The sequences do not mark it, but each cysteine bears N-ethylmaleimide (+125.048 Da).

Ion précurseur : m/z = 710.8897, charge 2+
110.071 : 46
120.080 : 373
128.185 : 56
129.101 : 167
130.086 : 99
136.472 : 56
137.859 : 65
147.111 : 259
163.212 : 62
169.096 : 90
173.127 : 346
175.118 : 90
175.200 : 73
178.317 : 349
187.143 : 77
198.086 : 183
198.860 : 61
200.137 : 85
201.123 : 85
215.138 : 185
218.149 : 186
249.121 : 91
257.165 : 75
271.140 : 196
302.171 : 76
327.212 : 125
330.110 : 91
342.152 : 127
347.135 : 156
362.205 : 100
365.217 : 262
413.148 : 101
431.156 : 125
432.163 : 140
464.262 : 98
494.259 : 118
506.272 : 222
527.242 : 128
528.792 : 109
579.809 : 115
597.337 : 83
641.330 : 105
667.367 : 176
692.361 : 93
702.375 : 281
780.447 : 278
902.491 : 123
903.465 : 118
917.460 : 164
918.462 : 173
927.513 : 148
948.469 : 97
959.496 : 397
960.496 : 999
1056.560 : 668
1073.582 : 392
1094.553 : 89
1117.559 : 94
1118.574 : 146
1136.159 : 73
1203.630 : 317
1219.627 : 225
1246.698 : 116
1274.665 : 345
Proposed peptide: RAVPGWIFEFAK
Reliability: very strong
PTMs: none
Chemical formula: C70H101N17O15
Monoisotopic mass: 1419.7663 Da
Mass error: -1.0 ppm
Bonds covered: 7 of 11
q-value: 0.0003
Neutral mass: 1419.765 Da
Identified fragments: 120.080: immonium F, 129.101: y1-H2O, 130.086: y1-NH3, 147.111: y1, 200.137: y2-H2O, 201.123: y2-NH3, 218.149: y2, 327.212: b3, 365.217: y3, 464.262: b8²⁺, 494.259: y4, 528.792: b9²⁺, 641.330: y5, 667.367: b6, 702.375: prec-NH3²⁺, 780.447: b7, 927.513: b8, 1056.560: b9, 1094.553: y9, 1203.630: b10, 1274.665: b11

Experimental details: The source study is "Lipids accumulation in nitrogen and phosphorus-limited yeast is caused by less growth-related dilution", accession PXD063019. The study covers Yarrowia lipolytica and Rhodotorula toruloides. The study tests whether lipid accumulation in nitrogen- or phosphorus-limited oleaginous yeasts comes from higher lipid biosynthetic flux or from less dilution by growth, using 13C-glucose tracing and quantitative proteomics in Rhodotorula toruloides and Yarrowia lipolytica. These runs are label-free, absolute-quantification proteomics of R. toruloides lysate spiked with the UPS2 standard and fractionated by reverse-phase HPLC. Sample conditions: strain: IFO0880; material: cells; method: label-free data-dependent acquisition, Orbitrap Fusion Lumos. Digestion protease: trypsin. Acquired with HCD fragmentation.